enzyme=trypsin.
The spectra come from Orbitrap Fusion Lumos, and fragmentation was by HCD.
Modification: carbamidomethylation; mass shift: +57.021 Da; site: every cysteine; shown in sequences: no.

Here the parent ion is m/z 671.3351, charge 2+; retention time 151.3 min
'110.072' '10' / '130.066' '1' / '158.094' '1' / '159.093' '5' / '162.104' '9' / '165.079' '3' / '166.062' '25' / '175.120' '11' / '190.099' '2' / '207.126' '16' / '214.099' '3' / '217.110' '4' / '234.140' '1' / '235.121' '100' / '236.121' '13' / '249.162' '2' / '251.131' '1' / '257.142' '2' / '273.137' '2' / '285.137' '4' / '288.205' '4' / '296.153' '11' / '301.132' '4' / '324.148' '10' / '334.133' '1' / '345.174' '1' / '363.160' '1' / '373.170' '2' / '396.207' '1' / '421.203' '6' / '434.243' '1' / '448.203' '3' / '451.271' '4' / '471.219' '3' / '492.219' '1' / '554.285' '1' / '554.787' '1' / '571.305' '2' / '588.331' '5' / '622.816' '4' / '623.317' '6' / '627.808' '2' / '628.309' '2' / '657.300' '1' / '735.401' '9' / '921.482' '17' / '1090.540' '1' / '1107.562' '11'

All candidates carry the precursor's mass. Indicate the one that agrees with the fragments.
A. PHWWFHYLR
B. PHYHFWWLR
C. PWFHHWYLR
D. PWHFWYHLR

A

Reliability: near certain
Annotation: 175.120 y1; 288.205 y2; 451.271 y3; 588.331 y4; 735.401 y5; 921.482 y6; 1107.562 y7; 554.285 y7^2+; 622.816 y8^2+; 235.121 b2; 421.203 b3; 158.094 y1-NH3; 434.243 y3-NH3; 571.305 y4-NH3; 1090.540 y7-NH3; 217.110 b2-H2O; 207.126 a2; 257.142 int(FH-CO); 273.137 int(HY-CO); 285.137 int(FH); 296.153 int(HW-CO); 301.132 int(HY); 324.148 int(HW); 345.174 int(WW-CO); 373.170 int(WW); 448.203 int(FHY); 471.219 int(WFH); 657.300 int(HWWF); 110.072 H immonium; 159.093 W immonium; 554.787 y7^2+ isotope; 623.317 y8^2+ isotope